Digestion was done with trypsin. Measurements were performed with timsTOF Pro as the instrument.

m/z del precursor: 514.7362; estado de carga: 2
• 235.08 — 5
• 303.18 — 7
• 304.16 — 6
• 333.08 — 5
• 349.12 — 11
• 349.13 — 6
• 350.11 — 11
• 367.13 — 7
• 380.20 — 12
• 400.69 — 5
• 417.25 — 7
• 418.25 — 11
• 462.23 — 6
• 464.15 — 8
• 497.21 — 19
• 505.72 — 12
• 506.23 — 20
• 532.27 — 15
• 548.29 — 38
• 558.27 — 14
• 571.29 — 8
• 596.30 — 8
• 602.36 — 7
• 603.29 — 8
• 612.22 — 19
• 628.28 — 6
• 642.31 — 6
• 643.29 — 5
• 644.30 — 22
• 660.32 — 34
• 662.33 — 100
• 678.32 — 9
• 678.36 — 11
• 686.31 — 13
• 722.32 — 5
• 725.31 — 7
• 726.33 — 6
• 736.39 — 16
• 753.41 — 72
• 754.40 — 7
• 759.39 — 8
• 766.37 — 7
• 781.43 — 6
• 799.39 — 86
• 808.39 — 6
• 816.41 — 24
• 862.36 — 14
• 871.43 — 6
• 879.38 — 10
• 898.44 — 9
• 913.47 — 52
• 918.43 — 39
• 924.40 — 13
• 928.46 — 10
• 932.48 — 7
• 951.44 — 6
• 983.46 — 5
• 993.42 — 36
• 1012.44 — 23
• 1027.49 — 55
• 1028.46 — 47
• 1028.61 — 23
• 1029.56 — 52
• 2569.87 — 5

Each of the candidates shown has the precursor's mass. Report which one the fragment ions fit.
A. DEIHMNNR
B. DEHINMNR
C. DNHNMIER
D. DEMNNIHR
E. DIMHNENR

Answer: C, DNHNMIER. Matched b and y ions per candidate: 0 for A, 0 for B, 7 for C, 0 for D and 1 for E.

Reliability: very strong
Marked peaks: y2 at 304.16; y3 at 417.25; y4 at 548.29; y5 at 662.33; y6 at 799.39; b5 at 612.22; b6 at 725.31; b3-H2O at 349.12; b3-NH3 at 350.11; b4-NH3 at 464.15; parent at 1028.46